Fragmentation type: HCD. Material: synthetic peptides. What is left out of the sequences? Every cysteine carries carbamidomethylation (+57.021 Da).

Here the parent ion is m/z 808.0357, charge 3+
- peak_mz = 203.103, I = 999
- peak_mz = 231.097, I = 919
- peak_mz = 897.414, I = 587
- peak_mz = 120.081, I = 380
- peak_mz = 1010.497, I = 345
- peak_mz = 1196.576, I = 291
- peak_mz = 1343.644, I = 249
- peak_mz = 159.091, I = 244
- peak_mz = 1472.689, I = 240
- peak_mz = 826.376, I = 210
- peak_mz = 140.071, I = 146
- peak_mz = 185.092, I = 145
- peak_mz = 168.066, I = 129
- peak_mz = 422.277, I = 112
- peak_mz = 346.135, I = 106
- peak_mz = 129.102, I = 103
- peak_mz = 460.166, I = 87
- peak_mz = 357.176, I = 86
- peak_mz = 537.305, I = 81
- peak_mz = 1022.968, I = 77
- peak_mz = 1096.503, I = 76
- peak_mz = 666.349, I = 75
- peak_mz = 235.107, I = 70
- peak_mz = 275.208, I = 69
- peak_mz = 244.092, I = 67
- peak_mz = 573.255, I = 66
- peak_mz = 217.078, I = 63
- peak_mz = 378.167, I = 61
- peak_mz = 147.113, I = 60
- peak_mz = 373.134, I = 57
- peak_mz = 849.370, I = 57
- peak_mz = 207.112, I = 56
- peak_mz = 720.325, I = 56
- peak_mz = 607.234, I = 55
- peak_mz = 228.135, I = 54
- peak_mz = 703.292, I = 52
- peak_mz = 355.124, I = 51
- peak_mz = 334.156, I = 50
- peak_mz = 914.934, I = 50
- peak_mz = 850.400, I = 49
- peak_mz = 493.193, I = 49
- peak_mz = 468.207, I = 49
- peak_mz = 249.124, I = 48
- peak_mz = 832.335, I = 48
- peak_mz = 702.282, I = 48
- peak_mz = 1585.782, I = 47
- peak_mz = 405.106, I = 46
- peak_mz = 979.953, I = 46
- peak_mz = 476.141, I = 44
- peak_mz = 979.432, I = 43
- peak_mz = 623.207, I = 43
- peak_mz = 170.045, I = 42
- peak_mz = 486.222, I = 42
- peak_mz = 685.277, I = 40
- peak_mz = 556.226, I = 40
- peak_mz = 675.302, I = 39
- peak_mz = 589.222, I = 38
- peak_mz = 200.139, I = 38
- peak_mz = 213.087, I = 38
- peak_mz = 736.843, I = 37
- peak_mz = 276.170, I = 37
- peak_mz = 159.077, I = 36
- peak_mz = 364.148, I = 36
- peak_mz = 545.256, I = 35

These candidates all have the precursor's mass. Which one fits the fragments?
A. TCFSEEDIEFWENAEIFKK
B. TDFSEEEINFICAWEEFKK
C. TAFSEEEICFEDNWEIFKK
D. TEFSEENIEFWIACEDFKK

Answer: D (TEFSEENIEFWIACEDFKK).

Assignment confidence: 99%
Fragment ions:
| m/z | ion |
|---|---|
| 120.081 | imm. F |
| 129.102 | y1-H2O |
| 147.113 | y1 |
| 159.091 | imm. W |
| 200.139 | internal NI-CO |
| 203.103 | a2 |
| 207.112 | internal FS-CO |
| 213.087 | b2-H2O |
| 228.135 | internal NI |
| 231.097 | b2 |
| 235.107 | internal FS |
| 244.092 | internal EN |
| 275.208 | y2 |
| 276.170 | internal FK |
| 334.156 | internal FW |
| 355.124 | internal EEN-H2O |
| 357.176 | internal ENI |
| 364.148 | internal EFS |
| 373.134 | internal EEN |
| 378.167 | b3 |
| 405.106 | internal CED |
| 422.277 | y3 |
| 460.166 | internal SEEN |
| 476.141 | internal ACED |
| 486.222 | internal EENI |
| 493.193 | internal EFSE |
| 537.305 | y4 |
| 666.349 | y5 |
| 736.843 | y11^2 |
| 826.376 | y6 |
| 897.414 | y7 |
| 914.934 | y14^2 |
| 1010.497 | y8 |
| 1022.968 | y16^2 |
| 1096.503 | y17^2 |
| 1196.576 | y9 |
| 1343.644 | y10 |
| 1472.689 | y11 |
| 1585.782 | y12 |